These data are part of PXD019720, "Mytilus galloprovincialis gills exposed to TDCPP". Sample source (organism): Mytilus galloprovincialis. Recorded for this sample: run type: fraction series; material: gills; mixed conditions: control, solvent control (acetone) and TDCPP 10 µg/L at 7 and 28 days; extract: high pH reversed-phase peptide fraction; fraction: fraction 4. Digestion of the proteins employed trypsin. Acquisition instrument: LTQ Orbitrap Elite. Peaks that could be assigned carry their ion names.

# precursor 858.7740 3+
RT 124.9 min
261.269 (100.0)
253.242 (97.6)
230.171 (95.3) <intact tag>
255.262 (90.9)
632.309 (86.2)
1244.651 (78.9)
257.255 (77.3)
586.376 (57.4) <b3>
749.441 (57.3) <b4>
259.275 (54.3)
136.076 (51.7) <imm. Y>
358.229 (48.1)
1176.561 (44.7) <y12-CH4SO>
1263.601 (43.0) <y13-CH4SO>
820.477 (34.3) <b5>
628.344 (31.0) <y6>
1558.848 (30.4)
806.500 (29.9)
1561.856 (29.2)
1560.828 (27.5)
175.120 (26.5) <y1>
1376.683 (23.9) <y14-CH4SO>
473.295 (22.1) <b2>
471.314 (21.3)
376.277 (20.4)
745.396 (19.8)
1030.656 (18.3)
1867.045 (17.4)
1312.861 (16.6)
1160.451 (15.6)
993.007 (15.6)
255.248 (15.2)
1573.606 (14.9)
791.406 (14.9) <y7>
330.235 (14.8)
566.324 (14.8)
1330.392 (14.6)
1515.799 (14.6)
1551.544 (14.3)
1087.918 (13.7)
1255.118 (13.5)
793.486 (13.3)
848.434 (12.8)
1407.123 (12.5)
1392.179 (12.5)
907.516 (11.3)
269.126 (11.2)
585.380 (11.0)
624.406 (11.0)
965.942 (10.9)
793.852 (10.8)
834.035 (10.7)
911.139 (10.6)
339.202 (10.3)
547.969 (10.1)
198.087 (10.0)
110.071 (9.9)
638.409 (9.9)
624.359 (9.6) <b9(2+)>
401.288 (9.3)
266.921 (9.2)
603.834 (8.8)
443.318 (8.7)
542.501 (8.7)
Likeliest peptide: K(tmt)DLYANTVLSGGSTM(ox)YPGIADR - fair
Neutral mass: 2573.300 Da